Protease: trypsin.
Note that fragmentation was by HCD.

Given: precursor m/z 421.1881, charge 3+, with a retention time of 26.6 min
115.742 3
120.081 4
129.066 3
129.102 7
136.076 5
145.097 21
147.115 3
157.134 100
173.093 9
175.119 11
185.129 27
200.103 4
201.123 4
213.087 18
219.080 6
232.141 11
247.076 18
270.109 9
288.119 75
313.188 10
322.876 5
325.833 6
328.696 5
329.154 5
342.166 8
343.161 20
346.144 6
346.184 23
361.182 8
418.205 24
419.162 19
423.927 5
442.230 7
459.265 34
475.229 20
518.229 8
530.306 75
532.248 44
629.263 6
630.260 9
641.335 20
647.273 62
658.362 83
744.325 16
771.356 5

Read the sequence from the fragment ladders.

The precursor sits at m/z 421.1881 with charge 3+, so the neutral mass is 1260.542 Da.

Take water plus a proton (19.018) as the start and read the y series from the C-terminus:
y1 175.119: +156.101 = R
y? 361.182: +186.063 = possibly W, or A + D, or E + G (order not shown)
y? 418.205: +57.023 = G
y? 475.229: +57.024 = G
y? 532.248: +57.019 = G
y? 647.273: +115.025 = a mass that would fit D
y? 744.325: +97.052 = P
Step from the last y ion to MH+: 517.22 = a gap (residues unknown)

For the b series, read from the N-terminus and start from a proton (1.007):
b2 173.093: +172.086 = possibly A + T (order not shown)
b3 288.119: +115.026 = D
b4 419.162: +131.043 = M
b5 518.229: +99.067 = V

These singly charged ions give only part of the sequence: {172.086}DMVP{115.025}GGG{186.063}R.

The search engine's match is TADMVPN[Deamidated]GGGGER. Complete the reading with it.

172.086: TA, 172.085 by calculation
115.025: N[Deamidated], 115.027 by calculation
186.063: GE, 186.064 by calculation
Calculated mass 1260.540 Da; observed 1260.542 Da.

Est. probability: 99%
Peak assignments:
a2	145.097
b2	173.093
y1	175.119
b3-H2O	270.109
b3	288.119
internal DMV	346.144
y3	361.182
y4	418.205
b4	419.162
y5	475.229
b5	518.229
y6	532.248
y7-H2O	629.263
y7	647.273
y8	744.325